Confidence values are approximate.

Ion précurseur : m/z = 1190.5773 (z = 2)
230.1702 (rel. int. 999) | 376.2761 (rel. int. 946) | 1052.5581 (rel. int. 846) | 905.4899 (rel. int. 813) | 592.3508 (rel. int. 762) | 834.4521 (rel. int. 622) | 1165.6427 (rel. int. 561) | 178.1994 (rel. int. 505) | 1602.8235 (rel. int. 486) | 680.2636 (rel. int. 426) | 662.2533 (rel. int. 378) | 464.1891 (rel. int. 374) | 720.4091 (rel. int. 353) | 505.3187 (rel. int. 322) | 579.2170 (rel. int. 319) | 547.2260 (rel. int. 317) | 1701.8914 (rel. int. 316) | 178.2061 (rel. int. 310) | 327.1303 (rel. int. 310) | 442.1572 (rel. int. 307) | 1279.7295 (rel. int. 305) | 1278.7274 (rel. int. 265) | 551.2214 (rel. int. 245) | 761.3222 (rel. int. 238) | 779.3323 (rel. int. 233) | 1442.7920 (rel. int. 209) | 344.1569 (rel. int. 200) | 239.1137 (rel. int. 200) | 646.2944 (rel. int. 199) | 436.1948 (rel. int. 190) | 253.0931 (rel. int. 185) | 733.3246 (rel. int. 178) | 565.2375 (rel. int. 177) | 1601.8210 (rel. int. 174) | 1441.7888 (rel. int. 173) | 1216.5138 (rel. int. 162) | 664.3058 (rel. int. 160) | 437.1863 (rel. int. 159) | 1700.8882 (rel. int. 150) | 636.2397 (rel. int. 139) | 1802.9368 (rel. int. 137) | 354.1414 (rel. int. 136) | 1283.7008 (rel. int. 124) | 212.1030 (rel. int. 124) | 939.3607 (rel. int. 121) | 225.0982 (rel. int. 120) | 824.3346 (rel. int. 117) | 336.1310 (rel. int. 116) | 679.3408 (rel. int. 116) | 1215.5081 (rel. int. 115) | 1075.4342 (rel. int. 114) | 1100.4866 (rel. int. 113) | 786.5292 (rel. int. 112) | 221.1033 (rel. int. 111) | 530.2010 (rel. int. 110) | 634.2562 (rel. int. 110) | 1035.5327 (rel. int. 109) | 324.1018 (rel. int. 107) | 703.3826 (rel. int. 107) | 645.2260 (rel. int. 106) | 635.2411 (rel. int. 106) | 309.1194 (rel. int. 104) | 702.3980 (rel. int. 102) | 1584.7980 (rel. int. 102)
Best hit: DPNDHTVC[Carbamidomethyl]YLLFANQSEK[TMT6plex] (0.99)
Modified residues: carbamidomethylation on C8 and a TMT 6/10/11-plex tag on K18
Matched intensity: 76%
Source protein: NADH-cytochrome b5 reductase 3 (Cyb5r3, Q9DCN2)
Position in protein: 197-214
Protein's organism: Mus musculus
Precursor neutral mass: 2379.140 Da
Order taken from the database: D1-N3
What each peak is:
212.10: int(PN)
221.10: int(HT-H2O)
225.10: int(DH-CO)
230.17: tag ion
239.11: int(HT)
253.09: int(DH)
309.12: b3-H2O
324.10: int(C[Carbamidomethyl]Y)
327.13: b3
336.13: int(DHT-H2O)
354.14: int(DHT)
376.28: y1
437.19: int(C[Carbamidomethyl]YL)
442.16: b4
464.19: int(PNDH)
505.32: y2
551.22: a5
565.24: int(PNDHT)
579.22: b5
592.35: y3
662.25: b6-H2O
664.31: int(PNDHTV)
680.26: b6
702.40: y4-H2O
703.38: y4-NH3
720.41: y4
761.32: b7-H2O
779.33: b7
834.45: y5
905.49: y6
939.36: b8
1035.53: y7-NH3
1052.56: y7
1165.64: y8
1215.51: b10
1216.51: b10 M+1
1278.73: y9
1279.73: y9 M+1
1441.79: y10
1442.79: y10 M+1
1584.80: y11-NH3
1601.82: y11
1700.89: y12

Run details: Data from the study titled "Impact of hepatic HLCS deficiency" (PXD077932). The biological material was derived from Mus musculus. The sample: run type: fraction series; material: liver; genotype: Hlcs floxed; time: 24 h fasted; tmt mix: eGFP-injected control and iCre-injected Hlcs liver knockout; fraction: 15. Digest: trypsin. Run on Orbitrap Fusion Lumos, fragmented with HCD.